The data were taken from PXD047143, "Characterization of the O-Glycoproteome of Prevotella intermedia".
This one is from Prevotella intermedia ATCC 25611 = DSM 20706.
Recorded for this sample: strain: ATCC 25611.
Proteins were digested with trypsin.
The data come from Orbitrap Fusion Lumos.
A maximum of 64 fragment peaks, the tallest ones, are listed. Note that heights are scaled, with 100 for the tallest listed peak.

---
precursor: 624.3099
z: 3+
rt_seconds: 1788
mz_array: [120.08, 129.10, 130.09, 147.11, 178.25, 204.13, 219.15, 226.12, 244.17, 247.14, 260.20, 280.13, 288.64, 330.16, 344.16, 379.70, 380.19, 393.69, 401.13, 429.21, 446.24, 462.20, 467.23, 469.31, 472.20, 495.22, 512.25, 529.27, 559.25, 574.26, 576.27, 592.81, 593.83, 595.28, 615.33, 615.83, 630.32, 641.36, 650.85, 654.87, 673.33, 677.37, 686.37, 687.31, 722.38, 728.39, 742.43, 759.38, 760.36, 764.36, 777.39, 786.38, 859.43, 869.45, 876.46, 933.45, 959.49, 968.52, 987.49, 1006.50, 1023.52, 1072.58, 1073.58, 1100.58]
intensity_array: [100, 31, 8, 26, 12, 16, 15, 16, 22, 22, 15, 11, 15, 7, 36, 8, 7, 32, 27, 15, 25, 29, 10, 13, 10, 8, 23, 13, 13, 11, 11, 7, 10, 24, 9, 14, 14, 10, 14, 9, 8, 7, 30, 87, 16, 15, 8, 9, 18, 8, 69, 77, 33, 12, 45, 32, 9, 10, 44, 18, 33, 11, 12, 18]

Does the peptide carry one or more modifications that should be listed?
Yes. Modification list: oxidation on M2.

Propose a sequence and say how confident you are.
KM(+15.99)DAPQVFIFTMQNGK
Certainty: confident, 99%

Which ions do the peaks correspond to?
y1 (147.11), y2 (204.13), y4 (446.24), y10++ (592.81), b4 (462.20), b5 (559.25), b5++ (280.13), b6 (687.31), b6++ (344.16), b7 (786.38), b7++ (393.69), b8 (933.45), b8++ (467.23), y1-H2O (129.10), y1-NH3 (130.09), y4-NH3 (429.21), b7-CH4SO (722.38), b8-CH4SO (869.45), internal VF-CO (219.15), internal PQ (226.12), internal VF (247.14), imm. F (120.08)
Likely co-fragmented peptide: LREEISMQIK, 2+, precursor 623.84. Ions: y2 (260.20), b5 (641.36), b6 (728.39), b7 (859.43), b8 (987.49), b9 (1100.58)